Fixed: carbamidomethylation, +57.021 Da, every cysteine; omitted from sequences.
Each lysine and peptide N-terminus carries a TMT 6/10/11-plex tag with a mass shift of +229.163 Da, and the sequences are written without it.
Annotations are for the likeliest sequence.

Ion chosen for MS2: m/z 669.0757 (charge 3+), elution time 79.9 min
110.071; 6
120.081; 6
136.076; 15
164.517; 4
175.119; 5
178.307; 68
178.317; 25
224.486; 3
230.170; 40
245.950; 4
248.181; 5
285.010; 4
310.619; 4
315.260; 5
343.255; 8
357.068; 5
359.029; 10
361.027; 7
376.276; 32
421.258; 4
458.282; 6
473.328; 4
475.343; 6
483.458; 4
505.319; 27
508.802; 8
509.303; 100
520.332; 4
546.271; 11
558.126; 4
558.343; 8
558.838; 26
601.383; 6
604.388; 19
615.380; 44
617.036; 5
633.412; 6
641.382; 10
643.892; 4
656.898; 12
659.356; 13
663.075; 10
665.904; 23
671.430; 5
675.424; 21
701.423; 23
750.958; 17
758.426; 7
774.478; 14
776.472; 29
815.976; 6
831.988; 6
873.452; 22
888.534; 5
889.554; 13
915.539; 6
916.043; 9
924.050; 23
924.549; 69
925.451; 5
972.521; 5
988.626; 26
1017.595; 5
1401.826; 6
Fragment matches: whole tag (230.170), a1 (315.260), b1 (343.255), y1 (376.276), b2 (458.282), y2 (505.319), b5++ (509.303), b6++ (558.838), y3 (604.388), b7++ (615.380), b8-H2O++ (656.898), prec-H2O+++ (663.075), b8++ (665.904), y4 (675.424), b9++ (701.423), b10++ (750.958), y10++ (774.478), y5 (776.472), y11++ (831.988), y6 (889.554), y7 (988.626), b5 (1017.595), b9 (1401.826)
Ranked matches:
- IDKSDVLTAVEK [confident]
Chemical formula: C81[13C]12H160N17[15N]3O27; Explained intensity: 54%; Backbone bonds with an ion: 9 of 11; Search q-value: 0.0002; Neutral mass: 2004.205 Da; Order not fixed by the main ion series: K3-D5

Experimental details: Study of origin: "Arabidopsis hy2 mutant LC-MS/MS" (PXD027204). This sample is of Arabidopsis thaliana origin. Sample details: strain: Col-4; material: seedlings; genotype: wild type; medium: half-strength Murashige and Skoog, 1% sucrose, agar; fraction: 5. The protease used was trypsin. For these measurements the instrument was Orbitrap Fusion Lumos and fragmentation was done by HCD.